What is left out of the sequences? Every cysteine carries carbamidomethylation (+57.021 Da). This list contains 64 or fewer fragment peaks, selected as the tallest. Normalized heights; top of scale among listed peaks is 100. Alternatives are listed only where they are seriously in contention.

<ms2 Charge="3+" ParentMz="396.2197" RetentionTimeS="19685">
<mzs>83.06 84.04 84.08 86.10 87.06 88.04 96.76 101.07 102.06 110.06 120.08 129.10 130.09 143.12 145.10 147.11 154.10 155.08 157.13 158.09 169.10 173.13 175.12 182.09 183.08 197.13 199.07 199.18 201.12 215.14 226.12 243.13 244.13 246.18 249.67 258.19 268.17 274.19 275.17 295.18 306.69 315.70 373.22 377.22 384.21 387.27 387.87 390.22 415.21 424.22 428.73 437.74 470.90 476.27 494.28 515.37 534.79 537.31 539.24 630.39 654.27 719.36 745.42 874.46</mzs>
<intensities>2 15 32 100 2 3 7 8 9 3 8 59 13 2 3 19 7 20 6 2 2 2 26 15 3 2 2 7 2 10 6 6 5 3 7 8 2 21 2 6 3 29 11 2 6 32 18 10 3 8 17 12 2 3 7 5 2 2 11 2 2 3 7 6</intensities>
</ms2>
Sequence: QALEDDKLVR - 0.99
Modified residues: none; Elemental formula: C50H87N15O18; Calculated mass: 1185.6354 Da; Precursor error: +1.6 ppm; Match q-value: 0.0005; From protein: Anoctamin (TRIADDRAFT_54261, B3RRJ5); Residues whose order the peaks leave open: Q1-A2
Matched peaks: 84.04 -> imm. E-H2O; 84.08 -> imm. K-NH3; 86.10 -> imm. L/I; 88.04 -> imm. D; 101.07 -> a1+; 102.06 -> imm. E; 158.09 -> y1-NH3+; 175.12 -> y1+; 182.09 -> b2-H2O+; 183.08 -> b2-NH3+; 215.14 -> internal-LE-CO; 243.13 -> internal-LE; 244.13 -> internal-DK; 249.67 -> y4-NH3++; 258.19 -> y4++; 274.19 -> y2+; 295.18 -> b3-H2O+; 306.69 -> y5-H2O++; 315.70 -> y5++; 373.22 -> y6++; 387.27 -> y3+; 390.22 -> precursor-H2O+++; 424.22 -> b4-H2O+; 428.73 -> y7-H2O++; 437.74 -> y7++; 494.28 -> y8++; 515.37 -> y4+; 539.24 -> b5-H2O+; 630.39 -> y5+; 654.27 -> b6-H2O+; 745.42 -> y6+; 874.46 -> y7+

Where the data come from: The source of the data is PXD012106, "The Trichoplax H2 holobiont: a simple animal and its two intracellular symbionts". Sample from Trichoplax sp. H2. Recorded for this sample: material: whole animals. Digestion enzyme: trypsin. Setup: Q Exactive, HCD.